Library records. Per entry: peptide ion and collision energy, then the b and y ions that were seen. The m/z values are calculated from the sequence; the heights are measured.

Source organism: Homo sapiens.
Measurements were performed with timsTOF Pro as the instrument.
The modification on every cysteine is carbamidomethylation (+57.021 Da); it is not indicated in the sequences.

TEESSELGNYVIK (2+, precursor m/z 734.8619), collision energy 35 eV
360.140|606 b3
447.172|951 b4
522.329|701 y4
693.393|392 y6
806.477|999 y7
935.520|345 y8
1022.552|583 y9
1109.584|476 y10
1238.626|797 y11

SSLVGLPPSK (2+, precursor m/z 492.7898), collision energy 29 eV
234.145|150 y2
288.155|232 b3
331.198|152 y3
428.250|999 y4
444.245|179 b5
541.334|208 y5
557.329|143 b6
598.356|312 y6
697.424|251 y7
810.508|167 y8

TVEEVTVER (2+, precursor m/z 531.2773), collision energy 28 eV
201.123|40 b2
304.162|137 y2
330.166|91 b3
403.230|83 y3
459.209|150 b4
504.278|391 y4
558.277|52 b5
603.346|213 y5
659.325|19 b6
732.389|348 y6
758.393|19 b7
861.431|999 y7
960.500|25 y8

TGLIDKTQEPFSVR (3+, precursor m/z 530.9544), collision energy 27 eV
272.160|311 b3
303.174|491 y5++
361.219|235 y3
429.240|410 b8++
482.248|344 y8++
493.761|568 b9++
500.271|349 b5
508.288|333 y4
546.296|590 y9++
603.809|808 y10++
605.341|999 y5
628.366|109 b6
660.351|480 y11++
716.893|628 y12++
729.414|273 b7
734.383|508 y6
745.404|732 y13++
857.473|55 b8
862.442|628 y7
963.489|448 y8
986.515|404 b9
1091.584|191 y9
1206.611|317 y10